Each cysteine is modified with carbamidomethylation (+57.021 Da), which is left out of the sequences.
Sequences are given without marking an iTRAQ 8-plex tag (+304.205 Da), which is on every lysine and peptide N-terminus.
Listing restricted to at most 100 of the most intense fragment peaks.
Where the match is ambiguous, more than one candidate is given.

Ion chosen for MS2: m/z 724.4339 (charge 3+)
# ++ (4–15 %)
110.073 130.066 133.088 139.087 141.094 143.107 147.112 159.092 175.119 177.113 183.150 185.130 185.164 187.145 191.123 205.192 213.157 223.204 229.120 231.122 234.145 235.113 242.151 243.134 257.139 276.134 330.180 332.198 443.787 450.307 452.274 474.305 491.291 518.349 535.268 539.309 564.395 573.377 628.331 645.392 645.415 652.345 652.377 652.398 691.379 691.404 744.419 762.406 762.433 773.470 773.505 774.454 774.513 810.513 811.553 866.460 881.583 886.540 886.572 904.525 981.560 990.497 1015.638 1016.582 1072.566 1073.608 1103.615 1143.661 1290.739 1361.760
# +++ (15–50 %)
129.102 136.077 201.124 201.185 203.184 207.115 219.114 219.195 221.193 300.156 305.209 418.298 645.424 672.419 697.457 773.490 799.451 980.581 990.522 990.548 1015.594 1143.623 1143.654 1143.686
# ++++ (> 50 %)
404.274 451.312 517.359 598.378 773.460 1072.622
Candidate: VIQQLEGAFALVFK
Confidence: confident
Theoretical neutral mass: 2170.2975 Da
Precursor mass error: -8.1 ppm
Neutral mass: 2170.280 Da
Stretches of unproven order: none
Explained peaks: 276.134 is GAF internal; 300.156 is LEG internal; 305.209 is tag ion; 404.274 is b1; 451.312 is y1; 517.359 is b2; 598.378 is y2; 645.424 is b3; 691.404 is y10-NH3++; 697.457 is y3; 773.490 is b4; 881.583 is y5; 886.572 is b5; 1015.594 is b6; 1072.622 is b7; 1143.661 is b8; 1290.739 is b9; 1361.760 is b10

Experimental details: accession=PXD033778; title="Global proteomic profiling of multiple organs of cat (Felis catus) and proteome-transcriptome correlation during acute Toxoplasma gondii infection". The biological source of the sample is Felis catus. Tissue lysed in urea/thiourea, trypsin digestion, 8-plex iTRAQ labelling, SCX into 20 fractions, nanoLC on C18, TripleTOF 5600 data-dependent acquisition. Sample conditions: time: 7 days post-infection. Protease for the digest: trypsin. The instrument used was TripleTOF 5600.